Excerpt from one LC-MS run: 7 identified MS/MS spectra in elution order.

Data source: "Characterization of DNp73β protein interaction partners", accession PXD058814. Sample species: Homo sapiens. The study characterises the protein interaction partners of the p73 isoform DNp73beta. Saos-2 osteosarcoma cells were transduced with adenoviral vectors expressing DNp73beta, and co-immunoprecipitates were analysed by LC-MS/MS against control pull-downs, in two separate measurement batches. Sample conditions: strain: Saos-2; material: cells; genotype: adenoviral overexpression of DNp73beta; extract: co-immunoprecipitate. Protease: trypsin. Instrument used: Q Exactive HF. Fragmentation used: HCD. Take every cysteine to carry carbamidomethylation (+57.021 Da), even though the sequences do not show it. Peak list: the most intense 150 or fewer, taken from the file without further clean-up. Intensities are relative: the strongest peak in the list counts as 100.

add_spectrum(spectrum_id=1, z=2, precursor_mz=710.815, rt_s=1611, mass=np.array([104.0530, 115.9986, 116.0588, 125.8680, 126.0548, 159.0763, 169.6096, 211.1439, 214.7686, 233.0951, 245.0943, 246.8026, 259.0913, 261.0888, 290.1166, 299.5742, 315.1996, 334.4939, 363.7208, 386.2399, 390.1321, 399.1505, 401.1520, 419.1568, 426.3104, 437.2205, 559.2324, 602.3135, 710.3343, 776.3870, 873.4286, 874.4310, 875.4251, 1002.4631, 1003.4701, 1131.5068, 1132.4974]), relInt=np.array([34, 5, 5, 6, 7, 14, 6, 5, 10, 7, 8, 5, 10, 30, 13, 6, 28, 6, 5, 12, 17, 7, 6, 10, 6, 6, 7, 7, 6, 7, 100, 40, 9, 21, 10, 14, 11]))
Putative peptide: SAMEEPSSSEAPAK
Probability: 0.99
Identified fragments:
  315.1996 y3
  386.2399 y4
  602.3135 y6
  776.3870 y8
  873.4286 y9
  437.2205 y9^2
  1002.4631 y10
  1131.5068 y11
  159.0763 b2
  290.1166 b3
  419.1568 b4
  401.1520 b4-H2O
  233.0951 ME-CO internal
  259.0913 EE internal
  261.0888 ME internal
  390.1321 MEE internal
  559.2324 PSSSEA internal
  104.0530 immonium M
  874.4310 y9 isotope
  1003.4701 y10 isotope

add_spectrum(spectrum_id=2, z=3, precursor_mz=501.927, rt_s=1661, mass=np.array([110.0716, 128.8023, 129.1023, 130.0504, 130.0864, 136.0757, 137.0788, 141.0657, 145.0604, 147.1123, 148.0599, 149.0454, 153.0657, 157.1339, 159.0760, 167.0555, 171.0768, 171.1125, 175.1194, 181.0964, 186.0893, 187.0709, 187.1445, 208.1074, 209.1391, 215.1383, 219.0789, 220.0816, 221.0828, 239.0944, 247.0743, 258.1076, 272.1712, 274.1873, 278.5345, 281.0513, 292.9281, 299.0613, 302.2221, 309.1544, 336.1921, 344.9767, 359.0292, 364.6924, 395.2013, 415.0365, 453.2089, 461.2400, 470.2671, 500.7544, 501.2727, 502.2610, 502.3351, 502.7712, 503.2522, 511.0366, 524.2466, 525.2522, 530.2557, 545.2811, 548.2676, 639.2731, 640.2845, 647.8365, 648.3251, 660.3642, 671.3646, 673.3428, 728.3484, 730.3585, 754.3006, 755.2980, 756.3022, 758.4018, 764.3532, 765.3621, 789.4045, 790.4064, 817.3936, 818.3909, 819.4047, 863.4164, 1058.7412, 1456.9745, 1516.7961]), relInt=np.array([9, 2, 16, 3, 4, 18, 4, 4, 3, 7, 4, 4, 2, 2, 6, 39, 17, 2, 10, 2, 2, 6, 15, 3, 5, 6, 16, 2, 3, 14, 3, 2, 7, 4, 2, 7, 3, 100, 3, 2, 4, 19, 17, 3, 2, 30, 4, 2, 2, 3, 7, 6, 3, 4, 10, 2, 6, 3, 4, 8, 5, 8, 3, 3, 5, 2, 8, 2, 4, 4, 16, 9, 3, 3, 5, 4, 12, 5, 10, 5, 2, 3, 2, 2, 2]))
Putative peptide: KSSTGSPTSPLNAEK
Probability: 0.90
Identified fragments:
  147.1123 y1
  671.3646 y6
  336.1921 y6^2
  758.4018 y7
  461.2400 b5
  548.2676 b6
  129.1023 y1-H2O
  130.0864 y1-NH3
  530.2557 b6-H2O
  728.3484 b8-H2O

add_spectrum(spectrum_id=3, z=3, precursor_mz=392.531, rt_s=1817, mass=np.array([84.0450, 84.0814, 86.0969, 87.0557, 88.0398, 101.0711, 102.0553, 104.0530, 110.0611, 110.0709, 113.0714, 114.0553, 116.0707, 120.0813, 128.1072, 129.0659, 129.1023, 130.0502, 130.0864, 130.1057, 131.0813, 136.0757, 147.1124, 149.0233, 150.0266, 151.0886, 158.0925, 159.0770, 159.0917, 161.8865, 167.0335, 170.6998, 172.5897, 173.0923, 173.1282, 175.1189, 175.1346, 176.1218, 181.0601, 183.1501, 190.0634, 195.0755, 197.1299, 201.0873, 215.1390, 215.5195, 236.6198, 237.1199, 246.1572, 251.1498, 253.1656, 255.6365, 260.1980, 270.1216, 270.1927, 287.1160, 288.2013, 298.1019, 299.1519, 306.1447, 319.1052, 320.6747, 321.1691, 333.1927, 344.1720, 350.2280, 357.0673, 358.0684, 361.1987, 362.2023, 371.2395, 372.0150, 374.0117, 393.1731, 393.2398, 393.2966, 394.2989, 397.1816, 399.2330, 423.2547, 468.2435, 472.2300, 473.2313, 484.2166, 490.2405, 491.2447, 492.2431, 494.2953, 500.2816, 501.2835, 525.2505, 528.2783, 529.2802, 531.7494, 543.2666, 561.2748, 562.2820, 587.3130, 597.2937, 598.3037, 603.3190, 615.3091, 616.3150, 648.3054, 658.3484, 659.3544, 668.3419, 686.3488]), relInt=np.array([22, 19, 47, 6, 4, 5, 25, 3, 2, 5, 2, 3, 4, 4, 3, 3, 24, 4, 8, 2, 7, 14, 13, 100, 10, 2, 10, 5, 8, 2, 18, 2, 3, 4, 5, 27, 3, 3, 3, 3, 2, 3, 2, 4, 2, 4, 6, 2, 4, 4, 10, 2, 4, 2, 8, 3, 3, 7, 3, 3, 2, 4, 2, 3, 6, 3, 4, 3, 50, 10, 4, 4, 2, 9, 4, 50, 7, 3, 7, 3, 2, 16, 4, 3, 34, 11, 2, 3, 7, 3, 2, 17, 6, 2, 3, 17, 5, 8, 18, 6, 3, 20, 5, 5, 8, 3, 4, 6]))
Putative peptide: LREESAEWR
Probability: 0.99
Identified fragments:
  175.1189 y1
  361.1987 y2
  490.2405 y3
  561.2748 y4
  648.3054 y5
  531.7494 y8^2
  270.1927 b2
  399.2330 b3
  528.2783 b4
  615.3091 b5
  686.3488 b6
  158.0925 y1-NH3
  344.1720 y2-NH3
  172.5897 y2-NH3^2
  472.2300 y3-H2O
  236.6198 y3-H2O^2
  543.2666 y4-H2O
  253.1656 b2-NH3
  255.6365 b4-H2O^2
  597.2937 b5-H2O
  299.1519 b5-H2O^2
  668.3419 b6-H2O
  371.2395 a3
  500.2816 a4
  587.3130 a5
  658.3484 a6
  131.0813 SA-CO internal
  159.0770 SA internal
  173.0923 AE-CO internal
  201.0873 AE internal
  84.0450 immonium E-H2O
  86.0969 immonium L/I
  102.0553 immonium E
  159.0917 immonium W
  176.1218 y1 isotope
  237.1199 y3-H2O^2 isotope
  362.2023 y2 isotope
  473.2313 y3-H2O isotope
  491.2447 y3 isotope
  501.2835 a4 isotope
  529.2802 b4 isotope
  562.2820 y4 isotope
  616.3150 b5 isotope
  659.3544 a6 isotope

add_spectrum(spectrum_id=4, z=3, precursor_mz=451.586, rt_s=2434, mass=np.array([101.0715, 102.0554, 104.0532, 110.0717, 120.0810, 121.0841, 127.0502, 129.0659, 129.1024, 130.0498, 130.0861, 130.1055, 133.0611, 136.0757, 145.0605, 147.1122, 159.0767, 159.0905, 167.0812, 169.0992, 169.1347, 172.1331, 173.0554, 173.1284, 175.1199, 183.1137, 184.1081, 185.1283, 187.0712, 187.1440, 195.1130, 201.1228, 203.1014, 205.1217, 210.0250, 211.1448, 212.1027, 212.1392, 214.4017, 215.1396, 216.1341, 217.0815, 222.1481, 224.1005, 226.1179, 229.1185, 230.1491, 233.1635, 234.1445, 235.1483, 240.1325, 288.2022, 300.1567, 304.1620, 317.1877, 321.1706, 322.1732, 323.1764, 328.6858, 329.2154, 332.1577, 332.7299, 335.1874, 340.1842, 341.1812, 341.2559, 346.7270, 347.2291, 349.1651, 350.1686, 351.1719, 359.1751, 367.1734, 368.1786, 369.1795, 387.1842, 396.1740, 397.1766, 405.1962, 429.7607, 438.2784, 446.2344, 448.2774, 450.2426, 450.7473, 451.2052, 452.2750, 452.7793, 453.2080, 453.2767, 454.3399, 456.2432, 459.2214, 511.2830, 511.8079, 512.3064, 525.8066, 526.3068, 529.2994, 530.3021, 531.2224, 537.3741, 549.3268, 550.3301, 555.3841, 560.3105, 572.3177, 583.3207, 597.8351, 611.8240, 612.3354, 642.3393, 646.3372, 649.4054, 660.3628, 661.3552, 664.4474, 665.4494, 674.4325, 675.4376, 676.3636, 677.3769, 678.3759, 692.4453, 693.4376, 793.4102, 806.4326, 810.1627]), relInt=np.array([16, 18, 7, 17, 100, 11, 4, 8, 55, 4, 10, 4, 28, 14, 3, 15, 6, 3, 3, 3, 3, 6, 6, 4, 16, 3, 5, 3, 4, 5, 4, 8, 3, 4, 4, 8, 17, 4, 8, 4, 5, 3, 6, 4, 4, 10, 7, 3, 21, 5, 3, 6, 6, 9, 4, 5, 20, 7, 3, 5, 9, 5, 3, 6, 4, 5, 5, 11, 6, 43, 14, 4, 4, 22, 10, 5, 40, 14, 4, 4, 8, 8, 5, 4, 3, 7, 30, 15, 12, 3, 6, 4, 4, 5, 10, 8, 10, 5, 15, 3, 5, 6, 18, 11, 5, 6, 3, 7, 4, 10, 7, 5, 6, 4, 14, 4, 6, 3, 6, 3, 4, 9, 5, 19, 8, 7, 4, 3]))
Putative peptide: TKVEAFQTTISK
Probability: 0.99
Identified fragments:
  147.1122 y1
  234.1445 y2
  347.2291 y3
  448.2774 y4
  549.3268 y5
  677.3769 y6
  230.1491 b2
  329.2154 b3
  529.2994 b5
  676.3636 b6
  560.3105 b10^2
  129.1024 y1-H2O
  130.0861 y1-NH3
  216.1341 y2-H2O
  660.3628 y6-NH3
  806.4326 y7-H2O
  212.1392 b2-H2O
  511.2830 b5-H2O
  300.1567 VEA internal
  101.0715 immonium Q
  102.0554 immonium E
  120.0810 immonium F
  121.0841 immonium F isotope
  130.1055 y1-H2O isotope
  235.1483 y2 isotope
  530.3021 b5 isotope
  550.3301 y5 isotope
  678.3759 y6 isotope

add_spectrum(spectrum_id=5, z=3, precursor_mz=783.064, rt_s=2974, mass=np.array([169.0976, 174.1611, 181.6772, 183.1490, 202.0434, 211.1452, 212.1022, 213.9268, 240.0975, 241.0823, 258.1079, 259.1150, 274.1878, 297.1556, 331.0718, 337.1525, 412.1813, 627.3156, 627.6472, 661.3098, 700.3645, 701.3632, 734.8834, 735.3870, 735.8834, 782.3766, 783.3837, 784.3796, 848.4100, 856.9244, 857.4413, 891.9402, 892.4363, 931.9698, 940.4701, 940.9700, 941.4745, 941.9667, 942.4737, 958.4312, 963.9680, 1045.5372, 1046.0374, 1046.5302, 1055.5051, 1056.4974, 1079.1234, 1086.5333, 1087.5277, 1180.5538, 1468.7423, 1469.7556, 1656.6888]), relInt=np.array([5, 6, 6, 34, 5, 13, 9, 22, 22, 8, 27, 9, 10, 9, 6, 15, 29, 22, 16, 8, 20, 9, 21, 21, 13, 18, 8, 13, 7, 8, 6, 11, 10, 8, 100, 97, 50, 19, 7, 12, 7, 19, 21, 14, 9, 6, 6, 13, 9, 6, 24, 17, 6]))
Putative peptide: EQPLPAQDPVSVKEEPEAEVR
Probability: 0.90
Identified fragments:
  274.1878 y2
  700.3645 y6
  958.4312 y8
  1086.5333 y9
  1468.7423 y13
  734.8834 y13^2
  891.9402 y16^2
  940.4701 y17^2
  1045.5372 y19^2
  258.1079 b2
  931.9698 y17-NH3^2
  240.0975 b2-H2O
  241.0823 b2-NH3
  337.1525 b3-H2O
  963.9680 b18-H2O^2
  169.0976 PA internal
  183.1490 PL-CO internal
  211.1452 PL internal
  297.1556 PAQ internal
  412.1813 PAQD internal
  701.3632 y6 isotope
  735.3870 y13^2 isotope
  735.8834 y13^2 2nd isotope
  892.4363 y16^2 isotope
  940.9700 y17^2 isotope
  941.4745 y17^2 2nd isotope
  1046.0374 y19^2 isotope
  1046.5302 y19^2 2nd isotope
  1087.5277 y9 isotope
  1469.7556 y13 isotope

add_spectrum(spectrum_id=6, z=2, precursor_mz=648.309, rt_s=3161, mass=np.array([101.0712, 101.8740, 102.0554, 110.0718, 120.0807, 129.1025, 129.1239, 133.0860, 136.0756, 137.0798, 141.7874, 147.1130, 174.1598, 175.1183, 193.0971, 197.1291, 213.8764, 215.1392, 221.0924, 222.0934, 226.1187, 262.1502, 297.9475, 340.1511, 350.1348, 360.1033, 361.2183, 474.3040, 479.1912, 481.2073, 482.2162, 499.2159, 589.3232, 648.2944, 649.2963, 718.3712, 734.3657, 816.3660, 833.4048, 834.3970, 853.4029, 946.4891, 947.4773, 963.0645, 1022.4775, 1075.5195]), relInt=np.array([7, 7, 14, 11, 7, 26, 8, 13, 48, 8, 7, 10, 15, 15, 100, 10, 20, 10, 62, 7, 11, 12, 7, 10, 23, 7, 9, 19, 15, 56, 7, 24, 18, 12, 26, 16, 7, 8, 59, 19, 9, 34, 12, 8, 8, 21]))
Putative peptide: GYEIDEDIVSR
Probability: 0.99
Identified fragments:
  175.1183 y1
  262.1502 y2
  361.2183 y3
  474.3040 y4
  589.3232 y5
  718.3712 y6
  833.4048 y7
  946.4891 y8
  1075.5195 y9
  221.0924 b2
  350.1348 b3
  816.3660 y7-NH3
  193.0971 a2
  360.1033 DED internal
  102.0554 immonium E
  136.0756 immonium Y
  137.0798 immonium Y isotope
  222.0934 b2 isotope

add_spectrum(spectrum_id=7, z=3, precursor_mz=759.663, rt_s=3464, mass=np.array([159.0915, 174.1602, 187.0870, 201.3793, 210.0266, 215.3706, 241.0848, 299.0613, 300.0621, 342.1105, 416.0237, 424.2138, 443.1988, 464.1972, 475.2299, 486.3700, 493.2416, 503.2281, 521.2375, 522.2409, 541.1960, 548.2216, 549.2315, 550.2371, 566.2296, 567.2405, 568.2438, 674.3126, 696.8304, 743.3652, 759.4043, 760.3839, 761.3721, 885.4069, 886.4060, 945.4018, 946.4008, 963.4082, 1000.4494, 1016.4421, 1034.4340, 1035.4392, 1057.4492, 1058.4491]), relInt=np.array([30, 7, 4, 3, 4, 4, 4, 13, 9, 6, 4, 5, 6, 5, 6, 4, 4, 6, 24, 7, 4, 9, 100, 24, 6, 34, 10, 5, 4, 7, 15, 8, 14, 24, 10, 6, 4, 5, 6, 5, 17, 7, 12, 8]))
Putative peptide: KMDIDDGTSAWGDPNSYNYK
Probability: 0.90
Identified fragments:
  424.2138 y3
  674.3126 y5
  885.4069 y7
  443.1988 y7^2
  1000.4494 y8
  1057.4492 y9
  963.4082 b9
  1034.4340 b10
  945.4018 b9-H2O
  1016.4421 b10-H2O
  159.0915 immonium W
  886.4060 y7 isotope
  946.4008 b9-H2O isotope
  1035.4392 b10 isotope
  1058.4491 y9 isotope